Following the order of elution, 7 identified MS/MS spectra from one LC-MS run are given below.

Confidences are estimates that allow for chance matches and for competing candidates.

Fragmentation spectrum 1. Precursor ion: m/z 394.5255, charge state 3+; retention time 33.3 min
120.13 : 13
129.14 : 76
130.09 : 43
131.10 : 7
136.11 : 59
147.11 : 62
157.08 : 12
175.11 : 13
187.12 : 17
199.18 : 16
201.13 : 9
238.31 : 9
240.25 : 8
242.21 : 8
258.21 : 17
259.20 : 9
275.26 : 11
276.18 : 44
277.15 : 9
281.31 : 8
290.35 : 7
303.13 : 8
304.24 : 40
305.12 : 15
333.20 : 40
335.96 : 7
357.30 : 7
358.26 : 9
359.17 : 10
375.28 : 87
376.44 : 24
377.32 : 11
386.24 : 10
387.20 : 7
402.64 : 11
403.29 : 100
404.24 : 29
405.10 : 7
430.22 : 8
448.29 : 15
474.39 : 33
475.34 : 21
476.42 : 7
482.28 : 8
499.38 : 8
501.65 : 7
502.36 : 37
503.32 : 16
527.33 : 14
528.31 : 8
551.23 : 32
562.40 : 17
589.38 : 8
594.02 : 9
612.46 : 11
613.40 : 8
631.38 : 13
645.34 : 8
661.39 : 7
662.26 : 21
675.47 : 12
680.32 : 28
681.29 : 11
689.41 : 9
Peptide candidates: {"RFVVECDGEK": "90%"}
Fragment assignments: b3 at 403.29, a3 at 375.28, a1 or y1-H2O at 129.14, y1 at 147.11, y2 or a2 at 276.18, b2 at 304.24, y3 at 333.20, b4 at 502.36, y5 at 551.23, b3 iso1 at 404.24, y6 at 680.32, y2-H2O at 258.21, b4 iso1 at 503.32, y4 at 448.29, imm(F) at 120.13, b5 at 631.38, y6 iso1 at 681.29, b3-NH3 at 386.24, y4-H2O at 430.22

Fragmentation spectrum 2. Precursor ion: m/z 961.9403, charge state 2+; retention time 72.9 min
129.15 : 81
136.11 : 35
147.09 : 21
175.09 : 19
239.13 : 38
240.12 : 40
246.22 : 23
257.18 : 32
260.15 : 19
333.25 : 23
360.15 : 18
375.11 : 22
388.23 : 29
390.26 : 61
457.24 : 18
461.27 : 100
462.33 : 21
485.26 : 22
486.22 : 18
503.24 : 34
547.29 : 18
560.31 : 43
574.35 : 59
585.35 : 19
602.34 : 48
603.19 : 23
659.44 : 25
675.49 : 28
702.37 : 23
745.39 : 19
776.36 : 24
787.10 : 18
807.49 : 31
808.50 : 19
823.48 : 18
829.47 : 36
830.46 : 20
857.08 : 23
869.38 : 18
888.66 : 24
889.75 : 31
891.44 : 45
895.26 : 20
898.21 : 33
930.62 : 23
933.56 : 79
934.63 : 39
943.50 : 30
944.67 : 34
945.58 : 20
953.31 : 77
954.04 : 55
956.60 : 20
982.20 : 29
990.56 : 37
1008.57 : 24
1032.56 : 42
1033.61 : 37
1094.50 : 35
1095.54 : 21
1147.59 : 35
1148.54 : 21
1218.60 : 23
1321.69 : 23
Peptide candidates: {"KQMDVCADVCQQIAGGEK": "90%"}
Fragment assignments: y5 at 461.27, y1-H2O at 129.15, y9 at 933.56, precursor-H2O^2 at 953.31, y4 at 390.26, y6 at 574.35, b5 at 602.34, b8 at 891.44, y10 at 1032.56, b2-NH3 at 240.12, y9 iso1 at 934.63, b2-H2O at 239.13, b9 at 990.56, y11 at 1147.59, b4 at 503.24, y17^2 at 898.21, b2 at 257.18, b3 at 388.23, b12^2 at 675.49, b7 at 776.36, b5 iso1 at 603.19, y7 at 702.37, y13 at 1321.69, y3 at 333.25, y12 at 1218.60, b4-H2O at 485.26, y5 iso1 at 462.33, y11 iso1 at 1148.54, y1 at 147.09, y8 at 830.46, b5-NH3 at 585.35, a3 at 360.15, b10^2 at 547.29

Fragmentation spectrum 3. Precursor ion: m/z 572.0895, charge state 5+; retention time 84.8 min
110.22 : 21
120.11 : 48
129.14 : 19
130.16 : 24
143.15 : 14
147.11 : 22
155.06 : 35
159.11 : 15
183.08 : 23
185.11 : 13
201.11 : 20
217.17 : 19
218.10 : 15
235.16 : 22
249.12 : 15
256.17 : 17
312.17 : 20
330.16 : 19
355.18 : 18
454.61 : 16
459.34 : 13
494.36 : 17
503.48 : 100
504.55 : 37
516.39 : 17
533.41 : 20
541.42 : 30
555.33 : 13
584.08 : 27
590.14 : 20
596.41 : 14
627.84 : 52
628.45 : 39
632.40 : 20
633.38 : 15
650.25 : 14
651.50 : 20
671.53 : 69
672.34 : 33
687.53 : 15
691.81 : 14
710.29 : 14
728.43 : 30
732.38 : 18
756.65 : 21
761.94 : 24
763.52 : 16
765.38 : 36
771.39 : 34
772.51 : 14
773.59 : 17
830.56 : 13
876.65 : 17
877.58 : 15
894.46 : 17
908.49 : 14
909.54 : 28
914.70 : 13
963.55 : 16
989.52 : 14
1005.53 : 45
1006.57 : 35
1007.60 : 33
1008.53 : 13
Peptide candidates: {"EAEFPTGIMLEQHAIAIPHCEAIHAK": "90%"}
Fragment assignments: y9^2 at 503.48, y18^3 at 671.53, y17^3 at 627.84, imm(F) at 120.11, y9 at 1005.53, y7 at 771.39, y1-NH3 at 130.16, y21^3 at 761.94, b2-H2O at 183.08, y1 at 147.11, imm(H) at 110.22, y16^3 at 590.14, b3-H2O at 312.17, b2 at 201.11, y1-H2O at 129.14, b3 at 330.16, y3 at 355.18, b7 at 732.38, b21^3 at 773.59, y13^2 at 687.53, y8 at 908.49, y7 iso1 at 772.51

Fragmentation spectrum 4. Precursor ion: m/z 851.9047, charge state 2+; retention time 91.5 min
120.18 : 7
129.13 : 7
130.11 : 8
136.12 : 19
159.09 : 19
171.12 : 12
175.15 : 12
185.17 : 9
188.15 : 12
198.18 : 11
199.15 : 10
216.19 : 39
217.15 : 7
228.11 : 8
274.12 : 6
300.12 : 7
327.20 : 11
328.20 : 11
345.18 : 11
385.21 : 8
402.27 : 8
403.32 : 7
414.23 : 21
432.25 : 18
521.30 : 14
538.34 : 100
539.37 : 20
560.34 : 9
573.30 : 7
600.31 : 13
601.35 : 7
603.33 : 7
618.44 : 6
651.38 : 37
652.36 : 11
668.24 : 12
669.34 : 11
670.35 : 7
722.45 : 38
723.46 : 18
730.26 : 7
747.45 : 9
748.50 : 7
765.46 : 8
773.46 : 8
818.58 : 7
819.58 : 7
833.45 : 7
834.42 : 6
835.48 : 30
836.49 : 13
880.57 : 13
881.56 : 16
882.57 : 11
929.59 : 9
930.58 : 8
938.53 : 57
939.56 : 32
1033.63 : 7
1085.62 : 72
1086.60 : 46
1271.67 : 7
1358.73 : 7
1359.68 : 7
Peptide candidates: {"NTESWFCLALPHER": "90%"}
Fragment assignments: y4 at 538.34, y9 at 1085.62, y8 at 938.53, y9 iso1 at 1086.60, b2 at 216.19, y6 at 722.45, y5 at 651.38, y8 iso1 at 939.56, y7 at 835.48, b4-H2O at 414.23, y4 iso1 at 539.37, imm(W) at 159.09, b4 at 432.25, y6 iso1 at 723.46, y4-NH3 at 521.30, y7 iso1 at 836.49, b5-H2O at 600.31, y1 at 175.15, a2 at 188.15, b3 at 345.18, b2-H2O at 198.18, y5 iso1 at 652.36, b3-H2O at 327.20, b6-H2O at 747.45, b6 at 765.46, imm(F) at 120.18, y10 at 1271.67, y11 at 1358.73, y11 iso1 at 1359.68, y7-NH3 at 818.58, b5 at 618.44

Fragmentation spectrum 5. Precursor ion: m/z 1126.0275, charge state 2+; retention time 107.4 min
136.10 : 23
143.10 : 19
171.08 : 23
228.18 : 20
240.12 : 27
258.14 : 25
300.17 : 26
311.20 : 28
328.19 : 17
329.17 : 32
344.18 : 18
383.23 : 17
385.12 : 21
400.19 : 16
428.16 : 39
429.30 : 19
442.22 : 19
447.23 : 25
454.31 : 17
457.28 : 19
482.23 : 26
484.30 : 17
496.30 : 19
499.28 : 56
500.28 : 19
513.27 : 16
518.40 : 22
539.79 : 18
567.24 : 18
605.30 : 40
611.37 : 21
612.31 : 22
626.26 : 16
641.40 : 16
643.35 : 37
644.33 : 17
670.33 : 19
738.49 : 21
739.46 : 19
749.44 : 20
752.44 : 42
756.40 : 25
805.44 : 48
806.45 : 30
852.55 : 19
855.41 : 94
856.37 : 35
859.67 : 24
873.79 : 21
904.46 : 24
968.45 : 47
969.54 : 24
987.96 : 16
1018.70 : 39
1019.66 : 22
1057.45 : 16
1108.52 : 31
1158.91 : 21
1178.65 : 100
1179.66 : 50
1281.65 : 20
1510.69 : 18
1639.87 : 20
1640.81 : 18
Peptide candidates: {"AVEQALEDNCPLICFSASGGAR": "90%"}
Fragment assignments: y12 at 1178.65, y9 at 855.41, b5 at 499.28, y12 iso1 at 1179.66, y10 at 968.45, y8 at 752.44, y7 at 605.30, b4 at 428.16, b3 at 300.17, b5-NH3 at 482.23, y5 at 447.23, y10 iso1 at 969.54, b2 at 171.08, y6 at 518.40, b6 at 612.31, y16 at 1639.87, y2-H2O at 228.18, y13 at 1281.65, a2 at 143.10, y15 at 1510.69, y16 iso1 at 1640.81, y13^2 at 641.40, a4 at 400.19

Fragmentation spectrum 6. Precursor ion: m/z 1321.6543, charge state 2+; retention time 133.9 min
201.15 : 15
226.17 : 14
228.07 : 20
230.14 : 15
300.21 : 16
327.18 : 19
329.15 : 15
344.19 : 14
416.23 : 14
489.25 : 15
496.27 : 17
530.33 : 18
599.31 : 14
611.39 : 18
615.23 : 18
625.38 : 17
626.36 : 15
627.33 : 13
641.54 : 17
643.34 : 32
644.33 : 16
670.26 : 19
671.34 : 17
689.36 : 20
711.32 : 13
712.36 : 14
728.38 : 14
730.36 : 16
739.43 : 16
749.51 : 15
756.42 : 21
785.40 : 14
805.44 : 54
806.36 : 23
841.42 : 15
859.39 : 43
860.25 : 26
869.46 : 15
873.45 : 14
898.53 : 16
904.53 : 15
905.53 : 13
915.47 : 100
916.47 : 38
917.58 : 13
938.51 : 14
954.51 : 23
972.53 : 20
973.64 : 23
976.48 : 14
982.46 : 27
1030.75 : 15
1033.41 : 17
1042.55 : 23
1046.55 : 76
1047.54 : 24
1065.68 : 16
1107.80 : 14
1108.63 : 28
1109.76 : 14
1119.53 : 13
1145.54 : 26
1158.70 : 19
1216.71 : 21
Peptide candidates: {"DLLCDPQTSGGLLLAVMPEAENEVK": "90%"}
Fragment assignments: y8 at 915.47, y9 at 1046.55, y8 iso1 at 916.47, y10 at 1145.54, y9 iso1 at 1047.54, y11 at 1216.71, y6 at 689.36, b8-NH3 at 869.46, a2 at 201.15, y4 at 489.25, b7 at 785.40

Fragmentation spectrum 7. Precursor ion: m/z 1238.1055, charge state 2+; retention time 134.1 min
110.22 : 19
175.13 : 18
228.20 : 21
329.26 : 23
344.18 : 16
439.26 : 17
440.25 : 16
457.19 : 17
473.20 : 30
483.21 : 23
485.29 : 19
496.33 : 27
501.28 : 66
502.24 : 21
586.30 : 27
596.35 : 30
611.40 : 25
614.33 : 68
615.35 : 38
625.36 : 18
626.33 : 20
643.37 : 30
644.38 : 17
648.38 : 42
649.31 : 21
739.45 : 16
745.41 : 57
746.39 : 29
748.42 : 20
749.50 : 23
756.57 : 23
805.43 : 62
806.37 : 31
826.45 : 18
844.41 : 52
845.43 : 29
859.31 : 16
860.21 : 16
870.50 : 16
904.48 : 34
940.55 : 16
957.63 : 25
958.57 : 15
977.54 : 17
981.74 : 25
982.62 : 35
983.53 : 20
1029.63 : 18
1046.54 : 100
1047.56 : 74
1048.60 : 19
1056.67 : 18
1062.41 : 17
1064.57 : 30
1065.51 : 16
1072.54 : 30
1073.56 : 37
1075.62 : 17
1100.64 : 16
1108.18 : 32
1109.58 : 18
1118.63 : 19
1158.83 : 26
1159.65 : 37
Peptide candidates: {"ESFHLMVLDLMLPGEDGLSICR": "90%"}
Fragment assignments: y10 at 1046.54, y10 iso1 at 1047.56, b5 at 614.33, b4 at 501.28, b6 at 745.41, b7 at 844.41, y6 at 648.38, y11 at 1159.65, b5-H2O at 596.35, b9 at 1072.54, a4 at 473.20, b7 iso1 at 845.43, a5 at 586.30, b8 at 957.63, b4-H2O at 483.21, y6 iso1 at 649.31, b4 iso1 at 502.24, imm(H) at 110.22, y19^2 at 1056.67, b7-H2O at 826.45, y1 at 175.13, b8 iso1 at 958.57

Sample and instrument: Proteins were subjected to digestion with trypsin. Fragmentation: HCD; instrument: Orbitrap Fusion. The fragment scans are low resolution (about ±0.5 m/z).